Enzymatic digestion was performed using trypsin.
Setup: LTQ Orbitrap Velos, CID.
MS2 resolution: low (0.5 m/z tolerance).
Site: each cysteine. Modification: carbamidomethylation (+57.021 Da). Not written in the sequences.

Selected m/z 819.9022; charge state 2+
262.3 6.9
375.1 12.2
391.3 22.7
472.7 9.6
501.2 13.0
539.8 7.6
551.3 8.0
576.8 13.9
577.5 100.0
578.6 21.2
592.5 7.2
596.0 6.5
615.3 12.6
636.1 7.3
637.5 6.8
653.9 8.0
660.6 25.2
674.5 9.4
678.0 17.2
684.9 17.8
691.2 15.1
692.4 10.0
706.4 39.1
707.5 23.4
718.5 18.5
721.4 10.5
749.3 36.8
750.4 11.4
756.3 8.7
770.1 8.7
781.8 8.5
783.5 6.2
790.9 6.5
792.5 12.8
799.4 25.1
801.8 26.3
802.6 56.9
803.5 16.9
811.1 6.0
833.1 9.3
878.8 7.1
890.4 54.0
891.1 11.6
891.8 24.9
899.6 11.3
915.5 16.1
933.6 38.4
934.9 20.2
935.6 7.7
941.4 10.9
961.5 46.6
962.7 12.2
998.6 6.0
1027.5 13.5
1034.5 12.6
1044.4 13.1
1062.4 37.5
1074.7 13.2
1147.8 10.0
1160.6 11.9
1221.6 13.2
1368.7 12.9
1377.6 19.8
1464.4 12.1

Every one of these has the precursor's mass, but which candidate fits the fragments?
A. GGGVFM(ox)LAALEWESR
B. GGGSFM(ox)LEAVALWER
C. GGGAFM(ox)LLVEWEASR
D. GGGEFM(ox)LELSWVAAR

A (GGGVFM(ox)LAALEWESR).

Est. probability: 0.99
Interpreted peaks: y4 (577.5), y7 (890.4), y8 (961.5), y5 (706.4), b10 (933.6), b11 (1062.4), b8 (749.3), y5 13C (707.5), y3 (391.3), y4 13C (578.6), b13 (1377.6), y11^2+ (684.9), b10-18 (915.5), y10 (1221.6), y9 (1074.7), b11-18 (1044.4), y11 (1368.7), y8 13C (962.7), b8 13C (750.4), a8 (721.4), y2 (262.3), precursor-18^2+ (811.1)